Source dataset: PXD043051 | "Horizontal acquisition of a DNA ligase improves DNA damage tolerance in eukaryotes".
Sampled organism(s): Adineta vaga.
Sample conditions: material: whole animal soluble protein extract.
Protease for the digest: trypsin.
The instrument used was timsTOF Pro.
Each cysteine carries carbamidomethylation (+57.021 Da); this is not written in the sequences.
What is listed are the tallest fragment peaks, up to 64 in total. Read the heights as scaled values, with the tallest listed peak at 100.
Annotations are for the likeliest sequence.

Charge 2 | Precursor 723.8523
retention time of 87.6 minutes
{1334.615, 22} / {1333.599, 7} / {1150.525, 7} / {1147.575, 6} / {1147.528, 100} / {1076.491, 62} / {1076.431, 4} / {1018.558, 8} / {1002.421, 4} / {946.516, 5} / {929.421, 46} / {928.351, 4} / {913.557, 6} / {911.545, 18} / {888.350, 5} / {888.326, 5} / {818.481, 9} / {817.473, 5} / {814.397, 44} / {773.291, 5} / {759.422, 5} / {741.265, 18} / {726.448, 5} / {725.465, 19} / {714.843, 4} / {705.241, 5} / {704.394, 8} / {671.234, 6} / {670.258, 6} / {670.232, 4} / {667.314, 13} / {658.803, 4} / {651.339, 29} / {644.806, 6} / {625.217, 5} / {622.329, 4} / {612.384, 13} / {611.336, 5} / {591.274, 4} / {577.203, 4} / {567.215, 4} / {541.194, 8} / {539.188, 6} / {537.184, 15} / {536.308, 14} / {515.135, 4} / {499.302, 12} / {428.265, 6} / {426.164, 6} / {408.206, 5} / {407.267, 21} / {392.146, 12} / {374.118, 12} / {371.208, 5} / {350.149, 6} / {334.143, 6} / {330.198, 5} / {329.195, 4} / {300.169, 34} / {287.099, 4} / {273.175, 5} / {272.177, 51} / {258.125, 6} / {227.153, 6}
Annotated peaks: y_3 +FLK (407.267), y_4 +E (536.308), y_5 +D (651.339), y_6 +Y (814.397), y_7 +D (929.421), y_8 +F (1076.491), y_9 +A (1147.528), y_10 +W (1333.599), y_10^2 (667.314), b_2 +IW (300.169), b_3 +A (371.208), y_10-NH3^2 (658.803), a_2 (272.177), precursor-H2O^2 (714.843), int(WA) (258.125), int(DEF) (392.146), int(FDY) (426.164), int(FDYD) (541.194)
Candidate: IWAFDYDEFLK
Certainty: 99%
Could also be: none close
PTMs: none
Molecular formula: C72H95N13O19
Error: +2.3 ppm
Backbone bonds with an ion: 8 of 10
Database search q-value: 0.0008